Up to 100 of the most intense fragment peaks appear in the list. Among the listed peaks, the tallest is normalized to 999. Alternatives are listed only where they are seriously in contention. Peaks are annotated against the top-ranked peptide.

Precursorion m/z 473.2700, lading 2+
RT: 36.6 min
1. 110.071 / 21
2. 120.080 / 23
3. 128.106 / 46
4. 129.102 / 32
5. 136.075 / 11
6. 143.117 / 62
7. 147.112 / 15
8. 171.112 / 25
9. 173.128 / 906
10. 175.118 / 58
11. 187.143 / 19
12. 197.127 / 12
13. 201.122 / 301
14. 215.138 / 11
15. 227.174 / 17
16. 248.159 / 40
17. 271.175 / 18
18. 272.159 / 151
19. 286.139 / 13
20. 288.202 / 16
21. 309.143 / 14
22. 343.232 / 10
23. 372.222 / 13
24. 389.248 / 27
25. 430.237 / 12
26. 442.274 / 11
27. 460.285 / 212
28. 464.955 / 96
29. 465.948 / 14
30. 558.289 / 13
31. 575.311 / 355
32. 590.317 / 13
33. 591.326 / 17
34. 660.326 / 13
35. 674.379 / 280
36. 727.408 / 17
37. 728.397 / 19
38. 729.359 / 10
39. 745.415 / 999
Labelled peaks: 175.118 -> y1 +R; 288.202 -> y2 +L; 389.248 -> y3 +T; 460.285 -> y4 +A; 575.311 -> y5 +D; 674.379 -> y6 +V; 745.415 -> y7 +A; 201.122 -> b2 +SI; 272.159 -> b3 +A; 271.175 -> y2-NH3; 372.222 -> y3-NH3; 442.274 -> y4-H2O; 558.289 -> y5-NH3; 727.408 -> y7-H2O; 173.128 -> a2; 143.117 -> internal AV-CO; 171.112 -> internal AV; 187.143 -> internal TL-CO; 197.127 -> internal TL-H2O; 215.138 -> internal TL; 286.139 -> internal AVD
Peptide call: SIAVDATLR (confidence 99%)
Modified residues: none; Elemental formula: C40H72N12O14; Monoisotopic mass: 944.5291 Da; Precursor error: -3.9 ppm; Share of listed intensity explained: 89%; Bonds covered: 7 of 8; Protein: Protein AAR2 homolog (AAR2, Q9Y312); Protein positions: 337-345; Taxon: Homo sapiens; Stretches of unproven order: S1-I2

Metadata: The sample analysed here came from Homo sapiens. These are HCD spectra.